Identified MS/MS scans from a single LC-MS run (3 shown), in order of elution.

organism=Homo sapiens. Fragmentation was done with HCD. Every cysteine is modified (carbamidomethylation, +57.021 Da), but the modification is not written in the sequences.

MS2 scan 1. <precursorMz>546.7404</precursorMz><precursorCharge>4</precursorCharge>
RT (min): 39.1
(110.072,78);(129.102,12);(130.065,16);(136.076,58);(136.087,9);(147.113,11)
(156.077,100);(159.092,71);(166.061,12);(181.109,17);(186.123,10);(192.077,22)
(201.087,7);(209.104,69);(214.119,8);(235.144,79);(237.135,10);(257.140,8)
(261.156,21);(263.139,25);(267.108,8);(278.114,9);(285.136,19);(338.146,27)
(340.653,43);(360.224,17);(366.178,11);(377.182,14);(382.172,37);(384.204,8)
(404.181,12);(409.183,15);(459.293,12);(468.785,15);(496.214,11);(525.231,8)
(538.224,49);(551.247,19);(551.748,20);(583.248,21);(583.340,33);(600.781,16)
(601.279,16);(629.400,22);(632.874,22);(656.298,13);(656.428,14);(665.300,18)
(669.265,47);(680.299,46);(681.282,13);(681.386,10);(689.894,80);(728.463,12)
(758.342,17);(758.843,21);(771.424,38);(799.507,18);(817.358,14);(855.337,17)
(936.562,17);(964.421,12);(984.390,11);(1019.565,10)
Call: AHEAEMWEVHFHPSNPEH, 0.99
Peaks accounted for: 156.077 -> y1 | 382.172 -> y3 | 496.214 -> y4 | 583.248 -> y5 | 680.299 -> y6 | 340.653 -> y6²⁺ | 817.358 -> y7 | 964.421 -> y8 | 551.247 -> y9²⁺ | 600.781 -> y10²⁺ | 665.300 -> y11²⁺ | 758.342 -> y12²⁺ | 209.104 -> b2 | 338.146 -> b3 | 409.183 -> b4 | 538.224 -> b5 | 669.265 -> b6 | 855.337 -> b7 | 984.390 -> b8 | 267.108 -> y2-H2O | 656.298 -> y11-H2O²⁺ | 181.109 -> a2 | 201.087 -> int(EA) | 237.135 -> int(VH) | 257.140 -> int(HF-CO) | 285.136 -> int(HF) | 366.178 -> int(EVH) | 384.204 -> int(VHF) | 525.231 -> int(PSNPE) | 110.072 -> immonium H | 159.092 -> immonium W | 551.748 -> y9²⁺ isotope | 601.279 -> y10²⁺ isotope | 758.843 -> y12²⁺ isotope

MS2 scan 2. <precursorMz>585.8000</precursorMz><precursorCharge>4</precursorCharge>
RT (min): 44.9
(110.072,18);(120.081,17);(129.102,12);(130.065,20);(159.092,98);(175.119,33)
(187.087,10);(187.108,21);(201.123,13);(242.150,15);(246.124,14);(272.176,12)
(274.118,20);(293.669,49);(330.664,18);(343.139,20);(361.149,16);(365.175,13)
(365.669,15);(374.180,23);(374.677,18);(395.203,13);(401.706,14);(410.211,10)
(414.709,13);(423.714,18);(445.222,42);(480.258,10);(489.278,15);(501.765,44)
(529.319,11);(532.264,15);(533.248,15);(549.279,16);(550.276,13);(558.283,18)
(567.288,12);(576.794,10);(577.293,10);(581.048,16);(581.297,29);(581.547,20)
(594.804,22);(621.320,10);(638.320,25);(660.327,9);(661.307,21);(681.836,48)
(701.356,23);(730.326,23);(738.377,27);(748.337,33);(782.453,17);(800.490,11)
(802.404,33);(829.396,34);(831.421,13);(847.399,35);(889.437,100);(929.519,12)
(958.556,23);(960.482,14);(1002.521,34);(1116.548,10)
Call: QANVHQSVISSWLSTDPAKDR selected as M+1, 0.90
Peaks accounted for: 175.119 -> y1 | 489.278 -> y4 | 293.669 -> y5²⁺ | 701.356 -> y6 | 802.404 -> y7 | 401.706 -> y7²⁺ | 889.437 -> y8 | 445.222 -> y8²⁺ | 1002.521 -> y9 | 501.765 -> y9²⁺ | 594.804 -> y10²⁺ | 638.320 -> y11²⁺ | 681.836 -> y12²⁺ | 738.377 -> y13²⁺ | 831.421 -> y15²⁺ | 550.276 -> b5 | 395.203 -> b4-H2O | 532.264 -> b5-H2O | 533.248 -> b5-NH3 | 660.327 -> b6-H2O | 661.307 -> b6-NH3 | 330.664 -> b6-H2O²⁺ | 748.337 -> b7-NH3 | 374.180 -> b7-H2O²⁺ | 847.399 -> b8-NH3 | 423.714 -> b8-H2O²⁺ | 960.482 -> b9-NH3 | 480.258 -> b9-H2O²⁺ | 567.288 -> b11-H2O²⁺ | 581.048 -> p-H2O⁴⁺ | 581.297 -> p-NH3⁴⁺ | 187.108 -> int(SV) | 201.123 -> int(IS) | 246.124 -> int(SW-CO) | 274.118 -> int(SW) | 343.139 -> int(SSW-H2O) | 361.149 -> int(SSW) | 110.072 -> immonium H | 159.092 -> immonium W | 581.547 -> p-NH3⁴⁺ isotope

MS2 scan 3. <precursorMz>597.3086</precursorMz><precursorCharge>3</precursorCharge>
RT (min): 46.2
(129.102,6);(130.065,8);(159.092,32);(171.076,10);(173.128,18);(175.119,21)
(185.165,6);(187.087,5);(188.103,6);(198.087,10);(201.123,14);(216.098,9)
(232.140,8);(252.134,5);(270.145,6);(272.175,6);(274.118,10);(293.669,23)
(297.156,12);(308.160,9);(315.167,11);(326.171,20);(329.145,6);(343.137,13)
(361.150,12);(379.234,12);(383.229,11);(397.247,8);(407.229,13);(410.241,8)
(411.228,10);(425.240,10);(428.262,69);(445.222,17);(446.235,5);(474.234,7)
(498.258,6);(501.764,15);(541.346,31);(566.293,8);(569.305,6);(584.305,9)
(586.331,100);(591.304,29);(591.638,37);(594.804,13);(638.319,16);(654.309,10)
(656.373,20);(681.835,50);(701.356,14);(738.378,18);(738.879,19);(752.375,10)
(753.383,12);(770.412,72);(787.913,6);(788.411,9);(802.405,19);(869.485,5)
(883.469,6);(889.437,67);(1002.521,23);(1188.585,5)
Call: QSVISSWLSTDPAKDR, 0.99
Peaks accounted for: 175.119 -> y1 | 586.331 -> y5 | 293.669 -> y5²⁺ | 701.356 -> y6 | 802.405 -> y7 | 889.437 -> y8 | 445.222 -> y8²⁺ | 1002.521 -> y9 | 501.764 -> y9²⁺ | 594.804 -> y10²⁺ | 638.319 -> y11²⁺ | 681.835 -> y12²⁺ | 738.378 -> y13²⁺ | 787.913 -> y14²⁺ | 216.098 -> b2 | 315.167 -> b3 | 569.305 -> y5-NH3 | 198.087 -> b2-H2O | 297.156 -> b3-H2O | 410.241 -> b4-H2O | 411.228 -> b4-NH3 | 498.258 -> b5-NH3 | 584.305 -> b6-H2O | 883.469 -> b8-H2O | 188.103 -> a2 | 591.304 -> p-H2O³⁺ | 591.638 -> p-NH3³⁺ | 173.128 -> int(IS-CO) | 201.123 -> int(IS) | 274.118 -> int(SW) | 343.137 -> int(SSW-H2O) | 361.150 -> int(SSW) | 474.234 -> int(ISSW) | 159.092 -> immonium W | 738.879 -> y13²⁺ isotope | 788.411 -> y14²⁺ isotope